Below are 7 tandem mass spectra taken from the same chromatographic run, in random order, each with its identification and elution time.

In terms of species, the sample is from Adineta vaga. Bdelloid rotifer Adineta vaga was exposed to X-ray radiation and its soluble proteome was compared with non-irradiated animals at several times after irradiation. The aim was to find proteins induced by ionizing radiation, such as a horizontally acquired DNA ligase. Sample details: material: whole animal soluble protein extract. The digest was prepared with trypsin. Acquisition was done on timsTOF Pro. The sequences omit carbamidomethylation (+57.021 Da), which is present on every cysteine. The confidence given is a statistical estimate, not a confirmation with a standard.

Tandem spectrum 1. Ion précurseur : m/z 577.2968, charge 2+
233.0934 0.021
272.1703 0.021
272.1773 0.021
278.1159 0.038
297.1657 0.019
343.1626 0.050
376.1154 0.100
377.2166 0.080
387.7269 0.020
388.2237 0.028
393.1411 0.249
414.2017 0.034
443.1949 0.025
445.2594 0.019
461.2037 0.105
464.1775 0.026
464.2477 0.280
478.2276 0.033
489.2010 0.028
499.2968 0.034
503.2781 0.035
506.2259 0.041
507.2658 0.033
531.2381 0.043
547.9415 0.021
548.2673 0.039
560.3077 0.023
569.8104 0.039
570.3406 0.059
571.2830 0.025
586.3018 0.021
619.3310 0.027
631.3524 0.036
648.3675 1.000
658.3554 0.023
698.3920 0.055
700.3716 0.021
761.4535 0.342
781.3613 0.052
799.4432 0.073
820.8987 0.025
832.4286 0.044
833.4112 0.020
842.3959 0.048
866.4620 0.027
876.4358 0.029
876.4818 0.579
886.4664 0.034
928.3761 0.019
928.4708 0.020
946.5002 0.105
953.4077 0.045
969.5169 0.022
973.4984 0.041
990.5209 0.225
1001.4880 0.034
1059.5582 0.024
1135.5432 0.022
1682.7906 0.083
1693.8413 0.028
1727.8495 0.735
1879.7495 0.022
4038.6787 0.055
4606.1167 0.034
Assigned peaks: 377.2166 = y3 | 464.2477 = y4 | 648.3675 = y6 | 761.4535 = y7 | 876.4818 = y8 | 990.5209 = y9 | 278.1159 = b2 | 393.1411 = b3 | 506.2259 = b4 | 560.3077 = y5-NH3 | 973.4984 = y9-NH3 | 376.1154 = b3-NH3 | 489.2010 = b4-NH3 | 478.2276 = a4 | 343.1626 = internal-NDL | 414.2017 = internal-NDLA
Best match: YNDLALSTTR (near certain, 99%)
Retention time: 31.2 min

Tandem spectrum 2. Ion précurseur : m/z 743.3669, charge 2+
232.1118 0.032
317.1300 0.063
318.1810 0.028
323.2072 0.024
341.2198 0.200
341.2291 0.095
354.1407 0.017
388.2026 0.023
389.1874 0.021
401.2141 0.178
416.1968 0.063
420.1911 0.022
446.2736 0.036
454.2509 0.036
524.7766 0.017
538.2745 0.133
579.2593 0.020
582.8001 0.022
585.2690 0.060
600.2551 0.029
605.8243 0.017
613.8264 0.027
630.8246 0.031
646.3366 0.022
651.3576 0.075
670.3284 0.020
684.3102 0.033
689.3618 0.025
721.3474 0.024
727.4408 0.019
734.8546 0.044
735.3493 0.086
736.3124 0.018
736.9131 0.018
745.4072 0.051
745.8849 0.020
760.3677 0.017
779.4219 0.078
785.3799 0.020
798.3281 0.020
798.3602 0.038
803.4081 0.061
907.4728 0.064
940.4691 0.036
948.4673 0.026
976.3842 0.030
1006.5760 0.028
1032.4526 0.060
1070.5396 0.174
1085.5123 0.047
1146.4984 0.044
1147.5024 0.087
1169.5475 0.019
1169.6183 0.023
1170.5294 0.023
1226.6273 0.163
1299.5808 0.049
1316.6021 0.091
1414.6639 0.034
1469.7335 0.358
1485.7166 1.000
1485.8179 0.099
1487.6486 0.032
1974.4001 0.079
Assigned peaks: 401.2141 = y3 | 538.2745 = y4 | 651.3576 = y5 | 779.4219 = y6 | 907.4728 = y7 | 1070.5396 = y8 | 1169.6183 = y9 | 1226.6273 = y10 | 613.8264 = y10(2+) | 317.1300 = b3 | 416.1968 = b4 | 579.2593 = b5 | 948.4673 = b8 | 1085.5123 = b9 | 232.1118 = a2 | 388.2026 = a4 | 734.8546 = precursor-NH3(2+) | 420.1911 = internal-YQQ
Best match: CVGVYQQLHPER (near certain, 99%)
Retention time: 26.5 min

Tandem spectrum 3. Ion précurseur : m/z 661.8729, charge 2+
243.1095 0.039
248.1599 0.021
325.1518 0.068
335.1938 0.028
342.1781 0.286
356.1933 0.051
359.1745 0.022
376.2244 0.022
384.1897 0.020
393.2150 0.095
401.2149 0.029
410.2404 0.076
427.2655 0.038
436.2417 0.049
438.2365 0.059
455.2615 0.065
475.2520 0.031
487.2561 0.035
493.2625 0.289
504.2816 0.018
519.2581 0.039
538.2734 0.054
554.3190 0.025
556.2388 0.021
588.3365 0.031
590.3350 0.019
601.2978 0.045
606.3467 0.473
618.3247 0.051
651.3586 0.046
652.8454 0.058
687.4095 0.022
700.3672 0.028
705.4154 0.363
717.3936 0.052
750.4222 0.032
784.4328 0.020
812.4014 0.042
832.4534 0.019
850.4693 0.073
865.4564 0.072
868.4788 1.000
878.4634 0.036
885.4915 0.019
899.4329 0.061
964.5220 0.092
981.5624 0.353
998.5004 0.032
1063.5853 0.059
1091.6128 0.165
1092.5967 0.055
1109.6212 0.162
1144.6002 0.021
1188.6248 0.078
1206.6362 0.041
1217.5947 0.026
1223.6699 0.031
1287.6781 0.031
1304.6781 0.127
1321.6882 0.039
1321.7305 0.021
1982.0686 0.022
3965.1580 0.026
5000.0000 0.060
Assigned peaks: 248.1599 = y2 | 335.1938 = y3 | 436.2417 = y4 | 493.2625 = y5 | 606.3467 = y6 | 705.4154 = y7 | 868.4788 = y8 | 981.5624 = y9 | 1109.6212 = y10 | 1223.6699 = y11 | 342.1781 = b3 | 455.2615 = b4 | 618.3247 = b5 | 717.3936 = b6 | 475.2520 = y5-H2O | 588.3365 = y6-H2O | 687.4095 = y7-H2O | 850.4693 = y8-H2O | 1091.6128 = y10-H2O | 1092.5967 = y10-NH3 | 1206.6362 = y11-NH3 | 325.1518 = b3-NH3 | 438.2365 = b4-NH3 | 601.2978 = b5-NH3 | 700.3672 = b6-NH3 | 427.2655 = a4 | 590.3350 = a5 | 243.1095 = internal-NQ | 356.1933 = internal-NQI | 376.2244 = internal-IYV | 504.2816 = internal-QIYV | 519.2581 = internal-NQIY
Best match: VNQIYVIGTSTK (near certain, 99%)
Retention time: 39.4 min

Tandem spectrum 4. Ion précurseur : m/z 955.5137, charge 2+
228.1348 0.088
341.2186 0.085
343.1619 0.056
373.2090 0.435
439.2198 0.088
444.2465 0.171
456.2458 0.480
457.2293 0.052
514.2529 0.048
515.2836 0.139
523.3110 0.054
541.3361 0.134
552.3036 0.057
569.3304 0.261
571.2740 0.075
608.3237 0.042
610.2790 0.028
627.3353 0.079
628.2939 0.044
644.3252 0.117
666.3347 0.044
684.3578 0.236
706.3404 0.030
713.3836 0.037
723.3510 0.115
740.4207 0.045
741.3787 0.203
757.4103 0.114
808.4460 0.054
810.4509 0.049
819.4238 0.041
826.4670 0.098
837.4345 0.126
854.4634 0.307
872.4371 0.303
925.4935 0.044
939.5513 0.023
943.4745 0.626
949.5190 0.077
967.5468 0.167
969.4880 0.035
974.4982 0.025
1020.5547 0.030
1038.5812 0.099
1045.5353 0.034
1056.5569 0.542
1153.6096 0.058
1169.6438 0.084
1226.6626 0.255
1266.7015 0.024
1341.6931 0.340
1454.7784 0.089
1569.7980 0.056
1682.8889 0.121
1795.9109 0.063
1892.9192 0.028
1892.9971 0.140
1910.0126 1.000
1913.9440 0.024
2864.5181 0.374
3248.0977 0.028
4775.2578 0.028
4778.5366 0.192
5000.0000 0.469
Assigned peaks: 373.2090 = y3 | 444.2465 = y4 | 515.2836 = y5 | 644.3252 = y6 | 757.4103 = y7 | 872.4371 = y8 | 943.4745 = y9 | 1056.5569 = y10 | 1169.6438 = y11 | 1226.6626 = y12 | 1341.6931 = y13 | 1454.7784 = y14 | 1569.7980 = y15 | 1682.8889 = y16 | 228.1348 = b2 | 341.2186 = b3 | 456.2458 = b4 | 569.3304 = b5 | 684.3578 = b6 | 741.3787 = b7 | 854.4634 = b8 | 967.5468 = b9 | 1038.5812 = b10 | 1153.6096 = b11 | 1266.7015 = b12 | 439.2198 = b4-NH3 | 552.3036 = b5-NH3 | 837.4345 = b8-NH3 | 541.3361 = a5 | 713.3836 = a7 | 826.4670 = a8 | 939.5513 = a9 | 1910.0126 = precursor | 343.1619 = internal-NLD | 457.2293 = internal-LDID
Best match: LNLDIDGLIADLEAAPEK (near certain, 99%)
Retention time: 96.8 min

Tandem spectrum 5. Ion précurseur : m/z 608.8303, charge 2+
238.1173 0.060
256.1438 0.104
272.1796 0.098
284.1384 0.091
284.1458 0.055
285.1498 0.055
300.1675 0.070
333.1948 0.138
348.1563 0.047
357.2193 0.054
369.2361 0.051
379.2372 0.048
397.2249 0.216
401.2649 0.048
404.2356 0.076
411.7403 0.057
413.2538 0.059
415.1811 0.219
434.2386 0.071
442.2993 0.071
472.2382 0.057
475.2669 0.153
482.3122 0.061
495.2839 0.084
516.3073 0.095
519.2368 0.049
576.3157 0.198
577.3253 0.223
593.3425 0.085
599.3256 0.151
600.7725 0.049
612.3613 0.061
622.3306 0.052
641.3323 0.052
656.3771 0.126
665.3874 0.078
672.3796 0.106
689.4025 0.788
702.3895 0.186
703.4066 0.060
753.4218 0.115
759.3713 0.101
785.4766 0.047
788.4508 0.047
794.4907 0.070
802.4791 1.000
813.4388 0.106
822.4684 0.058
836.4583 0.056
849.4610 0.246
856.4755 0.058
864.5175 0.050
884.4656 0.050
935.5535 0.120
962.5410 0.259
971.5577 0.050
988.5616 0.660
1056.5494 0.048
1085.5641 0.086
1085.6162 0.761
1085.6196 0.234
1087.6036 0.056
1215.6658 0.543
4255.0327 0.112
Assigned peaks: 333.1948 = y2 | 404.2356 = y3 | 475.2669 = y4 | 576.3157 = y5 | 689.4025 = y6 | 802.4791 = y7 | 988.5616 = y8 | 1085.6162 = y9 | 415.1811 = b3 | 813.4388 = b7 | 884.4656 = b8 | 672.3796 = y6-NH3 | 856.4755 = a8 | 256.1438 = internal-PW-CO | 284.1384 = internal-PW | 397.2249 = internal-PWL | 413.2538 = internal-WLL
Best match: MPWLLTAAWK (near certain, 99%)
Retention time: 81.8 min

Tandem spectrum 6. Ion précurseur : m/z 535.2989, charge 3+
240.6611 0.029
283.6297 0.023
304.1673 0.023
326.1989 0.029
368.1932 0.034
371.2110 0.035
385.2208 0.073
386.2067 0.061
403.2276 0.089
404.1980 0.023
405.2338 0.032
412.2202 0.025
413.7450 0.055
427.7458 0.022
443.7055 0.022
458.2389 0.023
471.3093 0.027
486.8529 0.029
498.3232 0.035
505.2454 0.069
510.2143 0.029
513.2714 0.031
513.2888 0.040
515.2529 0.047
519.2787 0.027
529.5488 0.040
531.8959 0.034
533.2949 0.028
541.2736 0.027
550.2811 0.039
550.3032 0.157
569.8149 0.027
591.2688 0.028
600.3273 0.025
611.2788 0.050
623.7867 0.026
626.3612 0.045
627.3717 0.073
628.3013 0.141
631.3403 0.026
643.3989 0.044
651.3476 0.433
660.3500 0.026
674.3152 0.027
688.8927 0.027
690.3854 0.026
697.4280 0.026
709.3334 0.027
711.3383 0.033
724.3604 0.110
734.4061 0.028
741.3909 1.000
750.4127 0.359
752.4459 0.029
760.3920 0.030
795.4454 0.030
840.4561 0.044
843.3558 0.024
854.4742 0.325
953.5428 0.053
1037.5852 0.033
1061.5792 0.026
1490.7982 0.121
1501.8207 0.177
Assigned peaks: 403.2276 = y3 | 550.3032 = y4 | 651.3476 = y5 | 750.4127 = y6 | 1490.7982 = y12 | 385.2208 = b3 | 626.3612 = b5 | 741.3909 = b6 | 854.4742 = b7 | 427.7458 = b7(2+) | 953.5428 = b8 | 386.2067 = y3-NH3 | 368.1932 = b3-NH3 | 724.3604 = b6-NH3 | 519.2787 = b9-NH3(2+)
Best match: IDRLQDIVTFQQK (near certain, 99%)
Retention time: 53.5 min

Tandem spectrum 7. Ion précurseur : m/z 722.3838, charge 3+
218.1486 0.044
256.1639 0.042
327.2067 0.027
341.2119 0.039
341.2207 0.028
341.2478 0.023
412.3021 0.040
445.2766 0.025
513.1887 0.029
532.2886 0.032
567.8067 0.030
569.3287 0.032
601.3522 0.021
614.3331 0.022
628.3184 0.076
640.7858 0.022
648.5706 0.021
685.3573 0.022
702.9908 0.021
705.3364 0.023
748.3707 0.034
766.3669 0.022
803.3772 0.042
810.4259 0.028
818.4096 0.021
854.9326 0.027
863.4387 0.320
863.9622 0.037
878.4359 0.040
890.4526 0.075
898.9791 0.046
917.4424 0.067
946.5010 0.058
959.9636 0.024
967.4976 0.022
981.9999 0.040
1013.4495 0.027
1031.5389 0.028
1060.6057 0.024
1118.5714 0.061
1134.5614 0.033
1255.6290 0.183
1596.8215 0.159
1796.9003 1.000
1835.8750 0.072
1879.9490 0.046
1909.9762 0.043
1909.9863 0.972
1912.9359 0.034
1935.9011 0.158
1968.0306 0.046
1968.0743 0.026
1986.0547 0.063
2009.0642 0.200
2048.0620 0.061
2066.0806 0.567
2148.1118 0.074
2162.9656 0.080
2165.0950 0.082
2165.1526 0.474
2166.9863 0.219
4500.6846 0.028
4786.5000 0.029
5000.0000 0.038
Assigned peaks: 218.1486 = y2 | 445.2766 = y4 | 1031.5389 = y9 | 1118.5714 = y10 | 1255.6290 = y11 | 628.3184 = y11(2+) | 1596.8215 = y14 | 863.4387 = y15(2+) | 1796.9003 = y16 | 1909.9863 = y17 | 2009.0642 = y18 | 2066.0806 = y19 | 256.1639 = b3 | 569.3287 = b6 | 567.8067 = b11(2+) | 854.9326 = y15-NH3(2+) | 890.4526 = y16-NH3(2+) | 946.5010 = y17-H2O(2+) | 2048.0620 = y19-H2O | 2165.1526 = precursor | 341.2207 = internal-GVLA
Best match: VGVLAEDLLHSLTENEQVAK (near certain, 99%)
Retention time: 80.5 min